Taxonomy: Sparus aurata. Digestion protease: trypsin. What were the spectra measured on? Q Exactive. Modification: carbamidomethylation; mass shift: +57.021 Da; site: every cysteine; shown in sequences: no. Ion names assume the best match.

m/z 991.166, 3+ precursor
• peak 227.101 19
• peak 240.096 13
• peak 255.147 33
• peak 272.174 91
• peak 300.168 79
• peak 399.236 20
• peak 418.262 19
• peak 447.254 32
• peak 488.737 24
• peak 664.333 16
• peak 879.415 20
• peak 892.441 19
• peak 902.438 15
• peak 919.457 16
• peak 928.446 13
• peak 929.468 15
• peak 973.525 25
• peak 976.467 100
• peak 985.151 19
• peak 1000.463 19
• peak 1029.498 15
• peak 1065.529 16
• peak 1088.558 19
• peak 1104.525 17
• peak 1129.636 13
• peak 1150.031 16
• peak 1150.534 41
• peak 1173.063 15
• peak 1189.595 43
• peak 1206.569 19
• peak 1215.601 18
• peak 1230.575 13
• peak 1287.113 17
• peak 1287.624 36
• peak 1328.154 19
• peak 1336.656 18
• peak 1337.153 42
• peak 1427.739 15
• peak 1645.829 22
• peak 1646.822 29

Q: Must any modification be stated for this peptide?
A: No reportable modification.

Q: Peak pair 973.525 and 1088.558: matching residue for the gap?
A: The difference is 115.033, which corresponds to aspartate (D), residue mass 115.027.

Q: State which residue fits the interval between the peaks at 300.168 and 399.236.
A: The gap equals 99.068 and corresponds to valine (V), which has a residue mass of 99.068.

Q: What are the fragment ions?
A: 272.174 [a2], 300.168 [b2], 399.236 [b3], 447.254 [y4], 973.525 [y9], 985.151 [p-H2O³⁺], 1088.558 [y10], 1150.031 [b20²⁺], 1150.534 [b20²⁺ isotope], 1173.063 [y21²⁺], 1189.595 [y11], 1206.569 [b21²⁺], 1215.601 [b10], 1230.575 [y22²⁺], 1287.113 [y23²⁺], 1287.624 [y23²⁺ isotope], 1328.154 [y24-NH3²⁺], 1336.656 [y24²⁺], 1337.153 [y24²⁺ isotope], 1427.739 [b12], 1645.829 [b14], 1646.822 [b14 isotope]

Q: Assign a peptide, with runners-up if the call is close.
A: WLVLDTDTRDLVSMHTDGNEIISNVK
Probability: 99%

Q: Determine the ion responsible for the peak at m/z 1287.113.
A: The m/z 1287.113 peak is y23²⁺, meaning the last 23 residues (LDTDTRDLVSMHTDGNEIISNVK), charge 2+.

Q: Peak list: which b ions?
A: b2, b3, b10, b12, b14, b20 and b21.